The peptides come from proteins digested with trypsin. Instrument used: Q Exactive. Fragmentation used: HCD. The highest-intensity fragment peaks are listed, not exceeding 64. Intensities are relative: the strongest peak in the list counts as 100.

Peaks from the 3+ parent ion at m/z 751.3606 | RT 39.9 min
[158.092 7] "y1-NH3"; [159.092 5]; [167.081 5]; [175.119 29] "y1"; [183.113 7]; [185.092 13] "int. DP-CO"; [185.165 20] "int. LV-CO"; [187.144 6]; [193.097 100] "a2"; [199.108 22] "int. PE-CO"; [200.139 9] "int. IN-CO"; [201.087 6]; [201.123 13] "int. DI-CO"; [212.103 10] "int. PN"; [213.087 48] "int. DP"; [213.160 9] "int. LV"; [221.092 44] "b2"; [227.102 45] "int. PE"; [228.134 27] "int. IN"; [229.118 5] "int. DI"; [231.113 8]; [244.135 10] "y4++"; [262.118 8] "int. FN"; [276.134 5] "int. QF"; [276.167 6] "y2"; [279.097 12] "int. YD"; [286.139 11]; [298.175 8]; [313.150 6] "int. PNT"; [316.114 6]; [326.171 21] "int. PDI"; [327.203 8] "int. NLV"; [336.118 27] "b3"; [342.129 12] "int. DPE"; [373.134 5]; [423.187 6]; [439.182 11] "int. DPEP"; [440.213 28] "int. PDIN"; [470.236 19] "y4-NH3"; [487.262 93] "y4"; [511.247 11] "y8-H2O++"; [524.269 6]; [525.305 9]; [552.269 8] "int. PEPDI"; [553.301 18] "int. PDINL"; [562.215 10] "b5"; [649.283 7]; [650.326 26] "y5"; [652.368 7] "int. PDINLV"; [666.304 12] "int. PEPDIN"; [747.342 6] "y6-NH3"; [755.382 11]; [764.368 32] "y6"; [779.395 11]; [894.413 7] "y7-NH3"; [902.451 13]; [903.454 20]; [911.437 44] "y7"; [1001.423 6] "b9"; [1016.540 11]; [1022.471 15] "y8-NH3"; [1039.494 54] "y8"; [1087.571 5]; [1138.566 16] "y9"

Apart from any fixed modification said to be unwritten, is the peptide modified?
No, there is none to report.

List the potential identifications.
GYDPEPDINLVQFNYPNTR (99%)

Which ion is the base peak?
m/z 193.097 corresponds to a2, i.e. the first 2 residues (GY), charge 1+, minus CO.

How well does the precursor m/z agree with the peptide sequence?
Calculated m/z 751.3588 implies an error of +2.4 ppm.

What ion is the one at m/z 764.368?
mz=764.368; ion=y6; description=the last 6 residues (NYPNTR), charge 1+

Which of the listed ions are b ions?
b2, b3, b5 and b9.